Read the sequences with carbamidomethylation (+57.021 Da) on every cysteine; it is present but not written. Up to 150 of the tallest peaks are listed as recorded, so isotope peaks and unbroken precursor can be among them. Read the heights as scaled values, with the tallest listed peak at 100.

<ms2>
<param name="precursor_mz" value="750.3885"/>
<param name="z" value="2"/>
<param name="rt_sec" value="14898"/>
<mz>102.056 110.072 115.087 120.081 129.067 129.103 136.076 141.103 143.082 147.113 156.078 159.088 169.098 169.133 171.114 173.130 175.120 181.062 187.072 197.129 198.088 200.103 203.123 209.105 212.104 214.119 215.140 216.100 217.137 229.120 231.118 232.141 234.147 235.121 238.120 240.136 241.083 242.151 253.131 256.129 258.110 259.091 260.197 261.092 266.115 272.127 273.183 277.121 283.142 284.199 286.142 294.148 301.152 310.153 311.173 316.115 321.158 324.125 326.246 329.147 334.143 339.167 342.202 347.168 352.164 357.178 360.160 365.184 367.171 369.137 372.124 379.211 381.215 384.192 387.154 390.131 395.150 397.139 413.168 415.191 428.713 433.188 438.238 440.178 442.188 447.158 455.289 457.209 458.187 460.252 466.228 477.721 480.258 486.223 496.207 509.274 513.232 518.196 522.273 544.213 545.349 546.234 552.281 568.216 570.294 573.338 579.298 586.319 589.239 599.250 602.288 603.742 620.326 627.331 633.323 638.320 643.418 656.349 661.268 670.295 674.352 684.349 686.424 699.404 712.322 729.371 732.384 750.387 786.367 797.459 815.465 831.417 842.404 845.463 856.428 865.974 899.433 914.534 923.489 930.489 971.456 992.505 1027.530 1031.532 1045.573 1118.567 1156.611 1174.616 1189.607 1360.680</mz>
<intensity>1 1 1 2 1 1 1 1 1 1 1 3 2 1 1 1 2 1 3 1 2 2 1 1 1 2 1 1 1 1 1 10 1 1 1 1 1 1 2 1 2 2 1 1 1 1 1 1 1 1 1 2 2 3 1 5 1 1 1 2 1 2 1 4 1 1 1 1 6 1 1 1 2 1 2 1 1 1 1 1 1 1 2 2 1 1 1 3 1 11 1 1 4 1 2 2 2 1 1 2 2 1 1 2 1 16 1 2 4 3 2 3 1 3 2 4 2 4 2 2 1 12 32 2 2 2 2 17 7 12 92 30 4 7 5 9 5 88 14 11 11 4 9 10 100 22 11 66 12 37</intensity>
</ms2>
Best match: VNPASTVFGFLGGPH
Est. probability: 0.99
Modified residues: none
Matched intensity: 18%
Backbone bonds with an ion: 13 of 14
Protein: Pyrophosphate--fructose 6-phosphate 1-phosphotransferase (BN1205_067980, B9Q857)
Protein's organism: Toxoplasma gondii
Precursor neutral mass: 1498.762 Da
Cleavage: one end was not made by the enzyme
Residues the ladder does not order: V1-N2
Peak labels:
y8 831.417
y11 1118.567
p++ 750.387
y7 684.349
y12 1189.607
y9 930.489
y10 1031.532
y4 367.171
b9-NH3 856.428
y5 480.258
y3 310.153
y6 627.331
F immonium 120.081
y2 253.131
b2 214.119
b3-NH3 294.148
b6 570.294
b6-H2O 552.281
b3 311.173
y2-H2O 235.121
H immonium 110.072
b4-NH3 365.184
y1 156.078

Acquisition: Species listed for the study: Homo sapiens and Toxoplasma gondii RH. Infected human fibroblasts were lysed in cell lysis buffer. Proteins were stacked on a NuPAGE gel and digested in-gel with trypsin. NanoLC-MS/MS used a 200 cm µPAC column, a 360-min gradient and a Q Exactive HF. Sample details: strain: RH AP2XII-1 mAID / AP2XI-2 mAID; material: infected human foreskin fibroblast cells; genotype: AP2XII-1 and AP2XI-2 conditional double knockdown (auxin-inducible degron); treatment: indole-3-acetic acid (AP2 depletion); time: 48 h; medium: DMEM with 10% fetal bovine serum. Digested with trypsin. Which instrument? Q Exactive HF.